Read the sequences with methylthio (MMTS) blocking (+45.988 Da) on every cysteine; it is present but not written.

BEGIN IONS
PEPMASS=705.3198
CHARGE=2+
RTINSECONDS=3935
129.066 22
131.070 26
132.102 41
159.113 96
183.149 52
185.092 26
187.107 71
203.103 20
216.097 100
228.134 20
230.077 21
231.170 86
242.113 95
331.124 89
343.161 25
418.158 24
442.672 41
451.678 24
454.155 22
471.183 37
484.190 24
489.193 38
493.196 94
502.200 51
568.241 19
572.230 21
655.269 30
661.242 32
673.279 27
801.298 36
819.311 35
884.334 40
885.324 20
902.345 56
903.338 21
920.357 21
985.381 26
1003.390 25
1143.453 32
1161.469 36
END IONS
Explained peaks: {"y1": 132.10, "y2": 231.17, "b2": 216.10, "b3": 331.12, "b4": 418.16, "b5": 489.19, "b7": 661.24, "b9": 819.31, "b10": 920.36, "b5-H2O": 471.18, "b9-H2O": 801.30, "b10-H2O": 902.35, "b10-NH3": 903.34, "b11-H2O": 1003.39, "b13-H2O": 1161.47, "int(AG)": 129.07, "int(SV-CO)": 159.11, "int(TT-H2O)": 185.09, "int(SV)": 187.11, "int(TT)": 203.10, "int(ND)": 230.08}
Ranking:
  TNDSAGDGTTTASVL (very high)
Modified residues: none
Chemical formula: C55H92N16O27
Monoisotopic mass: 1408.6318 Da
Error: -4.8 ppm
Intensity explained: 58%
Cleavages seen: 9 of 14
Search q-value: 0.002
Cleavage: one end was not made by the enzyme
Order not shown by the fragments: T1-N2, G6-D7, G8-T9, T11-S13

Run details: Species of origin: Marchantia polymorpha. Digested with trypsin. MS instrument: Orbitrap Exploris 480 | fragmentation: HCD.